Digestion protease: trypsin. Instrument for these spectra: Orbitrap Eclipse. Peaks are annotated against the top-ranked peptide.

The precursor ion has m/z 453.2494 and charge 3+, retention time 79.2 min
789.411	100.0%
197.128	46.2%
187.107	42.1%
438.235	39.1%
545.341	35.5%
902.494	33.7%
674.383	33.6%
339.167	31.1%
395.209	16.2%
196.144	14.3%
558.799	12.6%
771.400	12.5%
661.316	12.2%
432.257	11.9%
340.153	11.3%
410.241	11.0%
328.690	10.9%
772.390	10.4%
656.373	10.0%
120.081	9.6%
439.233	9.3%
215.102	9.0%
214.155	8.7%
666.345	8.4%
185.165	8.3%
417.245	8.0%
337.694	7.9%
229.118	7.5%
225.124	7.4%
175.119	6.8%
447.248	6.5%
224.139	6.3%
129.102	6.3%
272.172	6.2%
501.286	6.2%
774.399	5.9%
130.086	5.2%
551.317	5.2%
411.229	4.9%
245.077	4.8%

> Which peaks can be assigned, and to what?
789.411 is y6, 187.107 is int. DV-CO, 438.235 is b4-H2O, 545.341 is y4, 902.494 is y7, 674.383 is y5, 339.167 is b3-H2O, 395.209 is y6++, 558.799 is y9++, 771.400 is y6-H2O, 432.257 is y3, 340.153 is b3-NH3, 328.690 is y5-H2O++, 772.390 is y6-NH3, 656.373 is y5-H2O, 215.102 is int. DV, 214.155 is a2, 666.345 is b6-H2O, 337.694 is y5++, 229.118 is int. LD, 225.124 is b2-NH3, 447.248 is precursor-H2O+++, 224.139 is b2-H2O, 129.102 is y1-H2O, 501.286 is y8++, 130.086 is y1-NH3, 551.317 is b5-H2O, 245.077 is int. DE

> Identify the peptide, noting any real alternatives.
{"QLDVIDELREK": "very strong"}